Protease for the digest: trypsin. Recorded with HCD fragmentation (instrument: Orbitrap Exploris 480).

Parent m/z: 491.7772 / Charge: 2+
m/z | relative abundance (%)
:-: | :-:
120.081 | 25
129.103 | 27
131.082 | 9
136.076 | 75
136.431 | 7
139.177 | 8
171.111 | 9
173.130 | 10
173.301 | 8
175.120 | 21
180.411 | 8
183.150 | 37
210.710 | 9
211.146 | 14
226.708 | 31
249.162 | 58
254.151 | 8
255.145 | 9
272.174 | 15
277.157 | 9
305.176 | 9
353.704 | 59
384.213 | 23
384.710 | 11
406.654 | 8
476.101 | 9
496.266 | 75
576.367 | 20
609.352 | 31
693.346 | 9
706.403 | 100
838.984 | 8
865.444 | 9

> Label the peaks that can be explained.
175.120,y1 +R
272.174,y2 +P
496.266,y4 +SH
609.352,y5 +I
305.176,y5(2+)
706.403,y6 +P
353.704,y6(2+)
277.157,b2 +YL
255.145,y2-17
249.162,a2
183.150,int. LP-28
211.146,int. LP
136.076,imm. Y

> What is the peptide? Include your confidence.
YLPISHPR (confidence 0.99)

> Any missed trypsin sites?
There are none.